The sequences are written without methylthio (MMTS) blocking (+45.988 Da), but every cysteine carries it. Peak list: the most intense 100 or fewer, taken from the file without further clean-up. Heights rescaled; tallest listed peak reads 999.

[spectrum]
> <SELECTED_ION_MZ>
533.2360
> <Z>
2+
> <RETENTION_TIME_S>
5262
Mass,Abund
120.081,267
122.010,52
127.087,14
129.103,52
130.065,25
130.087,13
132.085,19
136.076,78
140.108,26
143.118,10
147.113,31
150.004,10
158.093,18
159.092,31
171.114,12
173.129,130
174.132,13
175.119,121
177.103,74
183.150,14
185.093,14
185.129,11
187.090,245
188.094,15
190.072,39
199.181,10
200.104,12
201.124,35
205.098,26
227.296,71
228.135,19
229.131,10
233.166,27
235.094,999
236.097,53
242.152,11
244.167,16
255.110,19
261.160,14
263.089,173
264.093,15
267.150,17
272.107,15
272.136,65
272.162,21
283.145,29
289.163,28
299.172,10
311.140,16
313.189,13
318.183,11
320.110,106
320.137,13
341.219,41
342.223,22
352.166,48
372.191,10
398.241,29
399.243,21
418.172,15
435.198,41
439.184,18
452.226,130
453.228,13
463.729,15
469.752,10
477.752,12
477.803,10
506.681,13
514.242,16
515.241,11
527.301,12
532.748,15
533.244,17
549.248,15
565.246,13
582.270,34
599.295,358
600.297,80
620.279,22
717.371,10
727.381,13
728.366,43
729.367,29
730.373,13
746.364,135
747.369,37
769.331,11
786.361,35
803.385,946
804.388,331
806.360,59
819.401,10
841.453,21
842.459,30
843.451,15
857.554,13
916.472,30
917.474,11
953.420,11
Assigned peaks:
175.119: y1+ +R
289.163: y2+ +N
452.226: y3+ +Y
599.295: y4+ +F
746.364: y5+ +F
803.385: y6+ +G
916.472: y7+ +L
263.089: b2+ +CL
320.110: b3+ +G
158.093: y1-NH3+
272.136: y2-NH3+
435.198: y3-NH3+
582.270: y4-NH3+
786.361: y6-NH3+
122.010: a1+
235.094: a2+
143.118: LG-CO internal
171.114: LG internal
177.103: GF-CO internal
205.098: GF internal
283.145: FY-CO internal
311.140: FY internal
318.183: LGF internal
352.166: GFF internal
120.081: imm(F)
136.076: imm(Y)
236.097: a2+ isotope
264.093: b2+ isotope
453.228: y3+ isotope
600.297: y4+ isotope
747.369: y5+ isotope
804.388: y6+ isotope
917.474: y7+ isotope
Candidate: CLGFFYNR - confident
Modified residues: only the fixed ones
Molecular formula: C49H68N12O11S2
Calculated mass: 1064.4572 Da
Error: +0.2 ppm
Order taken from the database: none

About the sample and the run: The sample under study is from Arabidopsis thaliana. The sample: strain: Col-0; material: seedlings, 7-day-old; extract: streptavidin pull-down of biotinylated proteins, on-bead trypsin digest. Peptides were produced with trypsin as the protease. Fragmentation was carried out by HCD, with Orbitrap Exploris 480 as the instrument.